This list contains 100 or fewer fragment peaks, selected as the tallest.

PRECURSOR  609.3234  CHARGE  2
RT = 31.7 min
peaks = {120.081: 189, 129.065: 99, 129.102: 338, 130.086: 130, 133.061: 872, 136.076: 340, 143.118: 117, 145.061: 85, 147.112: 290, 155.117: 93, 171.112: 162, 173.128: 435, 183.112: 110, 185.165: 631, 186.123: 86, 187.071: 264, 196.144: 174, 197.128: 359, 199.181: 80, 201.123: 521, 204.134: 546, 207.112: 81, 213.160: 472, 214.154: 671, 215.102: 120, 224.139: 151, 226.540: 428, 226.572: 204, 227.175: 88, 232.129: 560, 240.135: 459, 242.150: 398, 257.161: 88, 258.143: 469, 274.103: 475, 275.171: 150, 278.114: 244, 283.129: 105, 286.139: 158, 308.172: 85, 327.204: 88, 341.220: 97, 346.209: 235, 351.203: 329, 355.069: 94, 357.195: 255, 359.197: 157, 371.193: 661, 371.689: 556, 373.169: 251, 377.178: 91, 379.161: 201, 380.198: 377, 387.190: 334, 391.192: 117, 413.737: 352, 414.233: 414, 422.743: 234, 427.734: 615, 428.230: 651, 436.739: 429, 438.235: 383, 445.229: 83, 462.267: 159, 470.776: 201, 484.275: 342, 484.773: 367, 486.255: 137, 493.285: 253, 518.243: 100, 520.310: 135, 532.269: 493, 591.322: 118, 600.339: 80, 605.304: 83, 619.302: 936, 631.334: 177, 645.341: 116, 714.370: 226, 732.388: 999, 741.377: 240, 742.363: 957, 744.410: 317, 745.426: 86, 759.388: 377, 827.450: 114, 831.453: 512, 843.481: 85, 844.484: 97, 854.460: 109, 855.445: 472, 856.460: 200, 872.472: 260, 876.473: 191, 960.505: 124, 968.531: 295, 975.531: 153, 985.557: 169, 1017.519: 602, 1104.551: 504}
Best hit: LSGEVLSGEAQK (confidence 0.99)
PTMs: none
Intensity explained: 31%
Backbone bonds with an ion: 10 of 11
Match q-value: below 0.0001
Stretches of unproven order: G8-E9
Assigned peaks:
  147.11 y1
  275.17 y2
  346.21 y3
  532.27 y5
  619.30 y6
  732.39 y7
  831.45 y8
  960.51 y9
  1017.52 y10
  1104.55 y11
  201.12 b2
  258.14 b3
  387.19 b4
  486.26 b5
  129.10 y1-H2O
  130.09 y1-NH3
  257.16 y2-H2O
  714.37 y7-H2O
  183.11 b2-H2O
  240.14 b3-H2O
  173.13 a2
  274.10 int SGE
  286.14 int GEV
  373.17 int SGEV

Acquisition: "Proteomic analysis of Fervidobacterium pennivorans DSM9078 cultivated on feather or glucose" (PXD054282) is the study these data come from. The sample under study is from Fervidobacterium pennivorans DSM 9078. Recorded for this sample: strain: DSM 9078; genome: CP003260. Digested with trypsin. The instrument used was Orbitrap Exploris 480.